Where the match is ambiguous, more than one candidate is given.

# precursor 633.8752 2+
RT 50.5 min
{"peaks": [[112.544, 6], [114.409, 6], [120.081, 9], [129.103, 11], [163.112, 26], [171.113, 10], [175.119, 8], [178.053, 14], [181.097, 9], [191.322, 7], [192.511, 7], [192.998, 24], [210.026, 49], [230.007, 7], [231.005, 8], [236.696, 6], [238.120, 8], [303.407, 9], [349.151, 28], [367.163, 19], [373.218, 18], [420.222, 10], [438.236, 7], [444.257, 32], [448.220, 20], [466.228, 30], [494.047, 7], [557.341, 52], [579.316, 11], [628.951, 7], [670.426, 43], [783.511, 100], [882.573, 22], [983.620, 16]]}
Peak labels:
m/z 175.119: y1
m/z 367.163: b4-H2O
m/z 373.218: y3
m/z 444.257: y4
m/z 466.228: b5-H2O
m/z 557.341: y5
m/z 579.316: b6-H2O
m/z 670.426: y6
m/z 783.511: y7
m/z 882.573: y8
m/z 983.620: y9
Interpretation: EGPTVLILAPTR
Match confidence: 99%
Molecular formula: C57H99N15O17
Calculated monoisotopic mass: 1265.7343 Da
Matched intensity: 54%
Neutral mass: 1265.736 Da
Order taken from the database: E1-P3, P10-T11

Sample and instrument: For digestion, trypsin was used. Instrument: Q Exactive; fragmentation: HCD.